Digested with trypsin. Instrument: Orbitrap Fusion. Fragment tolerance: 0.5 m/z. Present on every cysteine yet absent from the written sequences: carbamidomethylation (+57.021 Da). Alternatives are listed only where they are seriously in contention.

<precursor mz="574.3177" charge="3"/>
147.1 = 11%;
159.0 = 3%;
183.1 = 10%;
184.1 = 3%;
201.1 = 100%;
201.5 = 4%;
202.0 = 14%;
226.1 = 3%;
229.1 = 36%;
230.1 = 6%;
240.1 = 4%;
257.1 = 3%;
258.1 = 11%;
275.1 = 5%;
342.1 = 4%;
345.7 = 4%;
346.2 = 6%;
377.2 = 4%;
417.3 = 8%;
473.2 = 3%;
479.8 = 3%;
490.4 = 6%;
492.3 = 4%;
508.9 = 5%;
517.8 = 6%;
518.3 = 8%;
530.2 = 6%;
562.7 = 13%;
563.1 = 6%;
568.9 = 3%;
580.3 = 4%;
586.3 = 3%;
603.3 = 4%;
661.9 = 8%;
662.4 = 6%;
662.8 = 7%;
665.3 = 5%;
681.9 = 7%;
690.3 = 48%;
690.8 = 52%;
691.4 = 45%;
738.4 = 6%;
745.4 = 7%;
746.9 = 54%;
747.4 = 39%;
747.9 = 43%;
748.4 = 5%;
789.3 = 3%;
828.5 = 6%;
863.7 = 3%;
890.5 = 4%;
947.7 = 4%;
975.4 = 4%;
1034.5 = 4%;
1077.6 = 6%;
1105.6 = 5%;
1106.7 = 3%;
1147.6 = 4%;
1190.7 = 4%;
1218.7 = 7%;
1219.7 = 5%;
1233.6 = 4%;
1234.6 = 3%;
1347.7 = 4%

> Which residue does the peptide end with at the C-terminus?
Lysine [K].

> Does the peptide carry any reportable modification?
The answer is no.

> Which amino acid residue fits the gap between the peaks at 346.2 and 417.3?
Difference 71.1, in line with alanine (A) (residue mass 71.0).

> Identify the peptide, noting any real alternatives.
DLLGYRLPQFTAAQK
Match probability: 99%
Not ruled out: none close

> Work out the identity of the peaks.
147.1	y1
346.2	y3
417.3	y4
518.3	y5
665.3	y6
890.5	y8
580.3	y10(2+)
661.9	y11(2+)
690.8	y12(2+)
746.9	y13(2+)
229.1	b2
342.1	b3
258.1	y2-17
201.1	a2

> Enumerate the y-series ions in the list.
y1, y3, y4, y5, y6, y8, y10, y11, y12 and y13.

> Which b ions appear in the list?
b2 and b3.

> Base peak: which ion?
The signal at m/z 201.1 is annotated a2: the first 2 residues (DL), charge 1+, minus CO.